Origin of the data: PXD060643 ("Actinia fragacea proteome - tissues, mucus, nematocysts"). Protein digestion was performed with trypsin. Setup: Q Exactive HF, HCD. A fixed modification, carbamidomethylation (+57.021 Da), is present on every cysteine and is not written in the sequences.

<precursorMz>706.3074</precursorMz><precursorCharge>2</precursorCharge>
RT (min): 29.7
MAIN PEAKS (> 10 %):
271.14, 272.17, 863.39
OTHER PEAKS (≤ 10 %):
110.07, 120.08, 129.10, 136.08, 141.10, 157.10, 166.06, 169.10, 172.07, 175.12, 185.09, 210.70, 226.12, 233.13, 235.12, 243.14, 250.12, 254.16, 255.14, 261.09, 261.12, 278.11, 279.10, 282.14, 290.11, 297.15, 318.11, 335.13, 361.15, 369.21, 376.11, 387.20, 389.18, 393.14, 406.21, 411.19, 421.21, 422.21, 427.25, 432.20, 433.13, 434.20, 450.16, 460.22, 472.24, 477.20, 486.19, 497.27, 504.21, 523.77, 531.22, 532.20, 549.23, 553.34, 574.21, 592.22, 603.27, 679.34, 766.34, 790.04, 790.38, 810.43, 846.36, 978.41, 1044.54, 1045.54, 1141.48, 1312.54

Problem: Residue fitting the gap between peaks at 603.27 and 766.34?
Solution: The gap comes to 163.07. The residue that fits is tyrosine (Y), residue mass 163.06.

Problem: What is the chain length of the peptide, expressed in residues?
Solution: 12 residues long.

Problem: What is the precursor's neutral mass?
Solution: M = (m/z − 1.00728) × 2 = 1410.600 Da.

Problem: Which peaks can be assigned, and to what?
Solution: y1 = 175.12, y2 = 272.17, y3 = 387.20, y5 = 603.27, y6 = 766.34, y7 = 863.39, y7 2+ = 432.20, y8 = 978.41, y9 = 1141.48, y11 = 1312.54, b2 = 157.10, b3 = 271.14, b4 = 434.20, b5 = 549.23, y2-H2O = 254.16, y2-NH3 = 255.14, y7-NH3 = 846.36, b5-H2O = 531.22, b5-NH3 = 532.20, a2 = 129.10, a3 = 243.14, a4 = 406.21, int GN = 172.07, int PY-CO = 233.13, int NY-CO = 250.12, int PY = 261.12, int NY = 278.11, int YD = 279.10, int GNY = 335.13, int NYD = 393.14, int GNYD = 450.16, int DPYT = 477.20, int PYTDD = 592.22, Imm-Y = 136.08

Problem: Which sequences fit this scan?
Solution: VGNYDPYTDDPR [high, 99%]

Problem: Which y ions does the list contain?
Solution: y1, y2, y3, y5, y6, y7, y8, y9 and y11.

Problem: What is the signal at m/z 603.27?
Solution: What appears at m/z 603.27 is y5, namely the last 5 residues (TDDPR), charge 1+.